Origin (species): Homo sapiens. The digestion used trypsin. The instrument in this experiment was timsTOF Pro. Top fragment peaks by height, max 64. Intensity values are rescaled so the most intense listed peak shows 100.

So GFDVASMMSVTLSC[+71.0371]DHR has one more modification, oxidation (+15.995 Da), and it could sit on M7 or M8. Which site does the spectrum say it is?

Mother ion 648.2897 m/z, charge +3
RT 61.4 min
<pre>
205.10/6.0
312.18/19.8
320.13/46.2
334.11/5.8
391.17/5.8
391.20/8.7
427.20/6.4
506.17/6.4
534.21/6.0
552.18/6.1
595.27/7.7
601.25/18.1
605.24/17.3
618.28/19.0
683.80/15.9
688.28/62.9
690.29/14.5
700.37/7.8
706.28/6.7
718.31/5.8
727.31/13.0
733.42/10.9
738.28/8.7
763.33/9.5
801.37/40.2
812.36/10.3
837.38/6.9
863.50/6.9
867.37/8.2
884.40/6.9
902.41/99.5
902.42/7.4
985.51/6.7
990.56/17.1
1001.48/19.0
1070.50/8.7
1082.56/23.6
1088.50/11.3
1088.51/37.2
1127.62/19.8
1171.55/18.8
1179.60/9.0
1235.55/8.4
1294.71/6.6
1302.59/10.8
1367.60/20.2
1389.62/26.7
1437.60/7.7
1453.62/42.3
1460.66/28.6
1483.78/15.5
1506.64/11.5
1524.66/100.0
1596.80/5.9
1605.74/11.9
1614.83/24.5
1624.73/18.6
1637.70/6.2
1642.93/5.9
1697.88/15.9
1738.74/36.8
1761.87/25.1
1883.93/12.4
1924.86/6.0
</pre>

y10^2 at 618.28 and y10 at 1235.55 can be explained by M8 but not by M7. The site is M8, that is, GFDVASMM[+15.9949]SVTLSC[+71.0371]DHR.

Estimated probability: 99%
Matched peaks: 205.10 -> b2, 312.18 -> y2, 320.13 -> b3, 427.20 -> y3, 601.25 -> y4, 618.28 -> y10^2, 683.80 -> y11^2, 688.28 -> y5, 690.29 -> b7-H2O, 718.31 -> y12-H2O^2, 727.31 -> y12^2, 801.37 -> y6, 812.36 -> y14^2, 884.40 -> y7-H2O, 902.41 -> y7, 1001.48 -> y8, 1070.50 -> y9-H2O, 1088.51 -> y9, 1171.55 -> y10-CH4SO, 1235.55 -> y10, 1302.59 -> y11-CH4SO, 1389.62 -> y12-CH4SO, 1453.62 -> y12, 1460.66 -> y13-CH4SO, 1506.64 -> y13-H2O, 1524.66 -> y13, 1738.74 -> y15